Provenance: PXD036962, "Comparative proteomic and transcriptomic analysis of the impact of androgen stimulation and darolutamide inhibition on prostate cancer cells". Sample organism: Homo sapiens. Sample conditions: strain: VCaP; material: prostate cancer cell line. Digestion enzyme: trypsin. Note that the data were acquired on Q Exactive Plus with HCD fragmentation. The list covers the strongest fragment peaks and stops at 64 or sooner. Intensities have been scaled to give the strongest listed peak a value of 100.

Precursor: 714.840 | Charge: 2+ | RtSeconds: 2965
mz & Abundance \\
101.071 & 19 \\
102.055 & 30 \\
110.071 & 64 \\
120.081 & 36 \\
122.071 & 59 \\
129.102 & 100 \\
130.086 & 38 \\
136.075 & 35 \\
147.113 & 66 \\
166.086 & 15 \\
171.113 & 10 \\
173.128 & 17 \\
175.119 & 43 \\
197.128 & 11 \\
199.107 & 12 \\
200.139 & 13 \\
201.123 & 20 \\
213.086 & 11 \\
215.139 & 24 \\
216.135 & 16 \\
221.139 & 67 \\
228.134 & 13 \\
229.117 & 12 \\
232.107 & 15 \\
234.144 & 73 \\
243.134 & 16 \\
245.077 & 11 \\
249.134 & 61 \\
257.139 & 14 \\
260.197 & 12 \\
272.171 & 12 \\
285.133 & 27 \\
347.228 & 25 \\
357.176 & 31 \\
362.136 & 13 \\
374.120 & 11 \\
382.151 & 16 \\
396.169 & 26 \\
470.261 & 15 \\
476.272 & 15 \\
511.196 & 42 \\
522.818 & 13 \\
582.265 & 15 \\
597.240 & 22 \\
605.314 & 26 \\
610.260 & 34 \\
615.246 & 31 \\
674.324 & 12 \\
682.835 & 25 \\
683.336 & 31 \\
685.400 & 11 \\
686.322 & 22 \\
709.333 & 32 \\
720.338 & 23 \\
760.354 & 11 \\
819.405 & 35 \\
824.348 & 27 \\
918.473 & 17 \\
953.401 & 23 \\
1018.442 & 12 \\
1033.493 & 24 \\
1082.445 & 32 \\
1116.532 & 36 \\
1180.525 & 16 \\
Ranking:
1) [Formyl]-HVMDVVDEELSK 0.85
Cleavages seen: 9 of 11
Organism: Homo sapiens
Observed mass: 1427.665 Da
Matched peaks:
* 129.10 = y1-H2O
* 234.14 = y2
* 147.11 = y1
* 110.07 = Imm-H
* 511.20 = b4
* 130.09 = y1-NH3
* 819.41 = y7
* 610.26 = b5
* 709.33 = b6
* 1082.45 = b9
* 102.06 = Imm-E
* 396.17 = b3
* 605.31 = y5
* 347.23 = y3
* 1033.49 = y9
* 953.40 = b8
* 720.34 = y6
* 918.47 = y8
* 216.14 = y2-H2O
* 476.27 = y4
* 374.12 = int(DEE)